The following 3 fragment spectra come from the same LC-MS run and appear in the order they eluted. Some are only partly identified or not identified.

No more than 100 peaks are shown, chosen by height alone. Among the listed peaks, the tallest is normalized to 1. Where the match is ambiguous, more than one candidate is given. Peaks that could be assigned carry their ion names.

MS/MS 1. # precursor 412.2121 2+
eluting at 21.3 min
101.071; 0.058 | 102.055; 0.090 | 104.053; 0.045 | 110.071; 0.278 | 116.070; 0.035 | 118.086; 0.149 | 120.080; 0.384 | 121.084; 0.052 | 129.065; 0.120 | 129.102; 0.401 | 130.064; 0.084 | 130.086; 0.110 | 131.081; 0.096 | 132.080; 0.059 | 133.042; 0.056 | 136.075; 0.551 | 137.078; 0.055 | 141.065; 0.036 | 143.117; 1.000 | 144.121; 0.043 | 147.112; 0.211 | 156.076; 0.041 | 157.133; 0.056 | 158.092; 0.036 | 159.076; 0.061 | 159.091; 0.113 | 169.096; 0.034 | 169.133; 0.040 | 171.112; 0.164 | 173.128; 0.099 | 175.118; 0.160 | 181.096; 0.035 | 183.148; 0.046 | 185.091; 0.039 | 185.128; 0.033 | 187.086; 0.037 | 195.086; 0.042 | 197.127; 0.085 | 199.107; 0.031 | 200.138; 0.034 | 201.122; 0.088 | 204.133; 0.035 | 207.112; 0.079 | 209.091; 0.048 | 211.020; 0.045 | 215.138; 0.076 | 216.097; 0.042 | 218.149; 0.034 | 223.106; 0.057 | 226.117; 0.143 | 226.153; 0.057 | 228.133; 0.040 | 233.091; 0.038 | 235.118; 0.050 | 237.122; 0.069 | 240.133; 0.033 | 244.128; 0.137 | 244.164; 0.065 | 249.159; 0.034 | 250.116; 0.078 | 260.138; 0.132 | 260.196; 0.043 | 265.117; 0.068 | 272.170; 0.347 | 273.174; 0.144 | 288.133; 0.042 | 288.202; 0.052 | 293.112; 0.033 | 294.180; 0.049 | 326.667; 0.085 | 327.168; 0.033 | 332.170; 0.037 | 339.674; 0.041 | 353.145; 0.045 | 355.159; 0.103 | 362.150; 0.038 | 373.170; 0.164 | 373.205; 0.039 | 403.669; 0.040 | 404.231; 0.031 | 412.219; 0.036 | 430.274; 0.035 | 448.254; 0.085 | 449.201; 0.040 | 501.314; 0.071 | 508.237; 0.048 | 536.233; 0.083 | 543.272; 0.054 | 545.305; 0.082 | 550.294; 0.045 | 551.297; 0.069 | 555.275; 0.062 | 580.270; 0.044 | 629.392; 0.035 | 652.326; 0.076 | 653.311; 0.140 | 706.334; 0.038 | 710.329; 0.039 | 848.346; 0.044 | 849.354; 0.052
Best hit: no peptide assigned

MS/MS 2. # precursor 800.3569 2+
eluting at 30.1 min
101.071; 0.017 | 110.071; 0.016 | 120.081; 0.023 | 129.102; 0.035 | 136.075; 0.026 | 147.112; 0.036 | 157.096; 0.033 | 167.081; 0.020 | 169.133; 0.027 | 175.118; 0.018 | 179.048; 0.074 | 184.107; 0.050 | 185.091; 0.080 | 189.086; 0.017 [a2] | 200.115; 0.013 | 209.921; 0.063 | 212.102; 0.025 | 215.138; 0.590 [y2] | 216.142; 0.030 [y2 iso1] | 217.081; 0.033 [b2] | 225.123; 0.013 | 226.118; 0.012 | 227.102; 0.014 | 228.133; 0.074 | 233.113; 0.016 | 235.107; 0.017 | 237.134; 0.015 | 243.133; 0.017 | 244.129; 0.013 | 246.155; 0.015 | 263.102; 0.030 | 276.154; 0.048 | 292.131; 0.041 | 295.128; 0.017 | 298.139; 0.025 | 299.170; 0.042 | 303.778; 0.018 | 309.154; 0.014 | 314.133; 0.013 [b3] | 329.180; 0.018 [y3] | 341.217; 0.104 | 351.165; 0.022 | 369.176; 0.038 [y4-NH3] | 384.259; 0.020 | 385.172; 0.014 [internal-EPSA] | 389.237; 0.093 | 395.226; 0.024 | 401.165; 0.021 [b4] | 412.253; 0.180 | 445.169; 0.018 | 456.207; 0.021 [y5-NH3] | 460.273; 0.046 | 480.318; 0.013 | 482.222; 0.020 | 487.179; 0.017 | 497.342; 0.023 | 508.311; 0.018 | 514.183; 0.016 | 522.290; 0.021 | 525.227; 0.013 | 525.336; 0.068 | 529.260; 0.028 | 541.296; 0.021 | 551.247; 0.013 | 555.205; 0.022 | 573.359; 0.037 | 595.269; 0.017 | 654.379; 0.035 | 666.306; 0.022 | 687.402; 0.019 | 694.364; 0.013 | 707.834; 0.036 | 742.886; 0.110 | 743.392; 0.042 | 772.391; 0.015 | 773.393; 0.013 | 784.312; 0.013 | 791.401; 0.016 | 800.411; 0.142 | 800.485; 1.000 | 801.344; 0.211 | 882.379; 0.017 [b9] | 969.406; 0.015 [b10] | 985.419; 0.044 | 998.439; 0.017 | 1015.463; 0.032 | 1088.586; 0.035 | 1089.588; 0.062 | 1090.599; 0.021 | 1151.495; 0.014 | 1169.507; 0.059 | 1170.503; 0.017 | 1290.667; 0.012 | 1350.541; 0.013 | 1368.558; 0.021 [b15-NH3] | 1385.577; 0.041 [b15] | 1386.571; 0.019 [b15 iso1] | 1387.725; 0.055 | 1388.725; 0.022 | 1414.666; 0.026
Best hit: SEPSASPEPSSASGNPV (confidence 0.80)

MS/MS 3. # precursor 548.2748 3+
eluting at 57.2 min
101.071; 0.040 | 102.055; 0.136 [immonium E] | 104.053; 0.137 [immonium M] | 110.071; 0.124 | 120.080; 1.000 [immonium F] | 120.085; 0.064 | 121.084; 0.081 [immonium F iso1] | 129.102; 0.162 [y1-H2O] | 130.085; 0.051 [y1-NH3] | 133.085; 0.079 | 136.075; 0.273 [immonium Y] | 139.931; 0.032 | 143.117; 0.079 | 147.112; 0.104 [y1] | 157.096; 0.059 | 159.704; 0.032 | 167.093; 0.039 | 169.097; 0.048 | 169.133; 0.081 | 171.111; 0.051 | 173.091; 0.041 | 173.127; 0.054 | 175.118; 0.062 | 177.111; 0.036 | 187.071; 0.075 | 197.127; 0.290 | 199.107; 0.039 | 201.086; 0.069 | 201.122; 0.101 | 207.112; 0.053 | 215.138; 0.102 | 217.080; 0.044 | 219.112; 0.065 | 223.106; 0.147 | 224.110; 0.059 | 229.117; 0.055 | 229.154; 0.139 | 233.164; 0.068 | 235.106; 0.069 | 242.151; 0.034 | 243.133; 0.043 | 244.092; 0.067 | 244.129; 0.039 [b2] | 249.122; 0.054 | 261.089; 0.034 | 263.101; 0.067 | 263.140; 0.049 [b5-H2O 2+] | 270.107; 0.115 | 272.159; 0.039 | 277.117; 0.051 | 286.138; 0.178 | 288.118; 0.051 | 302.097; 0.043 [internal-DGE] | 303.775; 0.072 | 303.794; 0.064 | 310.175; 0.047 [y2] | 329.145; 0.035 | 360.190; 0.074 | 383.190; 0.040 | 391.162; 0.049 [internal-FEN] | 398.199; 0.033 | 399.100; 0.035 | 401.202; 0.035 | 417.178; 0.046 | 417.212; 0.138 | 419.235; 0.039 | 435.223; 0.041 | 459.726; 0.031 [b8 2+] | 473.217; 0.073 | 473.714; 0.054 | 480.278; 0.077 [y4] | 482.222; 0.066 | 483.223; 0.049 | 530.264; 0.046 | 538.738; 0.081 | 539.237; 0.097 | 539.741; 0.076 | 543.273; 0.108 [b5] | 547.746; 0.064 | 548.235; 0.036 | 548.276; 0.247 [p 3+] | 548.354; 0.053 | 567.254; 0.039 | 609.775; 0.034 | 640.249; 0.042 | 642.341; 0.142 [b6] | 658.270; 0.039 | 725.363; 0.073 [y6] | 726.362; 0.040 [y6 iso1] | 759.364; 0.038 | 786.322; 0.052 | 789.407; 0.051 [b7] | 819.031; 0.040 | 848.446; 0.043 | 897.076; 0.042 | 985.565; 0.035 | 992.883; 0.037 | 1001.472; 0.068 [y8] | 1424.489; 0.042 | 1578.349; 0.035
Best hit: KDGELVFENMLGYK (confidence 0.95)

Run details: The biological material was derived from Actinia fragacea. Proteins were digested with trypsin. Fragmentation by HCD; spectra measured on Q Exactive HF.